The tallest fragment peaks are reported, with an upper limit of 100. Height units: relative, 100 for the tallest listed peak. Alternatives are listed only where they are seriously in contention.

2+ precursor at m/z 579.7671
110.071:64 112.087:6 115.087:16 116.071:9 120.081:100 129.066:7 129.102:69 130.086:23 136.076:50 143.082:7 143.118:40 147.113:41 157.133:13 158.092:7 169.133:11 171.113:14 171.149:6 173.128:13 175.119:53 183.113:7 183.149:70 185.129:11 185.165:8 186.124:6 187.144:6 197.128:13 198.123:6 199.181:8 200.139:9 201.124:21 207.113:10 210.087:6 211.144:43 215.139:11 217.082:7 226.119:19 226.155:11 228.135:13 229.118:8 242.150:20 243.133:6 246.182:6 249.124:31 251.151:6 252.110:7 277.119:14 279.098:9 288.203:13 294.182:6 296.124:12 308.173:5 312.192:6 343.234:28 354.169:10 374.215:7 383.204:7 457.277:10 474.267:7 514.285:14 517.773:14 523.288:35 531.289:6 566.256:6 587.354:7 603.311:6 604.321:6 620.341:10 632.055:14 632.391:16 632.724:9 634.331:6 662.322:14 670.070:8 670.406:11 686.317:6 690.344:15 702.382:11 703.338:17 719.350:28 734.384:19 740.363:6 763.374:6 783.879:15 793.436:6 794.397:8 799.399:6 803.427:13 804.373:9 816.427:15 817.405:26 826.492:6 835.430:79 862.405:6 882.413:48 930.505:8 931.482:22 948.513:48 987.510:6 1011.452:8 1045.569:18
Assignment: FEYGMNLER (almost certain)
PTMs: none
Molecular formula: C51H75N13O16S
Backbone bonds with an ion: 6 of 8
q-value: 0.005
Observed mass: 1157.520 Da
Interpreted peaks: {"immonium R-17": 112.087, "immonium F": 120.081, "immonium Y": 136.076, "y1-17": 158.092, "y1": 175.119, "a2": 249.124, "b2": 277.119, "y4": 531.289, "y5": 662.322, "y6": 719.350, "y7": 882.413, "y8": 1011.452}

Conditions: The sample was digested using trypsin. Recorded with HCD fragmentation (instrument: Orbitrap Exploris 480).